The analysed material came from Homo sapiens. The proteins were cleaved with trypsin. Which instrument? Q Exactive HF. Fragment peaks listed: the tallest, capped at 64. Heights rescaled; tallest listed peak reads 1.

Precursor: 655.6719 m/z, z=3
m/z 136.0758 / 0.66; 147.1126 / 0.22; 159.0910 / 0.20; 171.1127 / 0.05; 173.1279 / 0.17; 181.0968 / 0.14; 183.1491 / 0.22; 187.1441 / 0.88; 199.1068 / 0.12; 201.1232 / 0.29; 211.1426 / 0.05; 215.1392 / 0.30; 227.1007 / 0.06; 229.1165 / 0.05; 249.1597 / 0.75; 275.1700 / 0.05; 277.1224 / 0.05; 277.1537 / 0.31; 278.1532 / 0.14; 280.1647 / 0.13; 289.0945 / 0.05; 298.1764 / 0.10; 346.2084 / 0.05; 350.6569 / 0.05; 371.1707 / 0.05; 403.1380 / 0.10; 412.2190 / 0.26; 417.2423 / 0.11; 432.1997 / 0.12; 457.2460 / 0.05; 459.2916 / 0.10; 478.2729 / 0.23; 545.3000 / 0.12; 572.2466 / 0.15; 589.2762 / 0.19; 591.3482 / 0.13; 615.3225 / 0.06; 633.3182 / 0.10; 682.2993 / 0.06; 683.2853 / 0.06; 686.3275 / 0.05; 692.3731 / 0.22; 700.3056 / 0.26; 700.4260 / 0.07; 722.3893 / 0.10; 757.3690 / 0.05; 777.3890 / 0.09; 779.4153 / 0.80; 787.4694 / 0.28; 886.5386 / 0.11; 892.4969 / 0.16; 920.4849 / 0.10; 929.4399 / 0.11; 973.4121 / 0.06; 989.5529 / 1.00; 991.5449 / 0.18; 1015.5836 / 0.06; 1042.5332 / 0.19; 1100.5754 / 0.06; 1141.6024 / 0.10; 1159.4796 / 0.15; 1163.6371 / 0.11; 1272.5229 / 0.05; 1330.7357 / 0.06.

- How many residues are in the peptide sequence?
  Residues: 17.

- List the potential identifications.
  IYPTVNC[+57.0215]QPLGMISLMK
Conf.: very strong, 99%
Other candidates: n/a

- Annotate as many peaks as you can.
  136.08 immonium Y | 147.11 y1 | 171.11 internal-LG | 173.13 internal-TV-CO | 181.10 internal-PT-H2O | 183.15 internal-PL-CO | 199.11 internal-PT | 201.12 internal-TV | 211.14 internal-PL | 249.16 a2 | 277.15 b2 | 278.15 y2 | 280.16 internal-PTV-H2O | 289.09 internal-C[+57.0215]Q | 298.18 internal-PTV | 346.21 a3 | 403.14 internal-NC[+57.0215]Q | 412.22 internal-PTVN | 457.25 b4-H2O | 478.27 y4 | 572.25 internal-PTVNC[+57.0215] | 591.35 y5 | 700.31 internal-PTVNC[+57.0215]Q | 722.39 y6 | 779.42 y7 | 892.50 y8 | 989.55 y9 | 1100.58 y10-NH3

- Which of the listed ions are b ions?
  b2.

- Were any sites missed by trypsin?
  None were missed.

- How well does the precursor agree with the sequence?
  The m/z calculates to 655.6717, so the error is +0.3 ppm.

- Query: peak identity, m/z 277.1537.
  m/z 277.1537 is due to b2, that is, the first 2 residues (IY), charge 1+.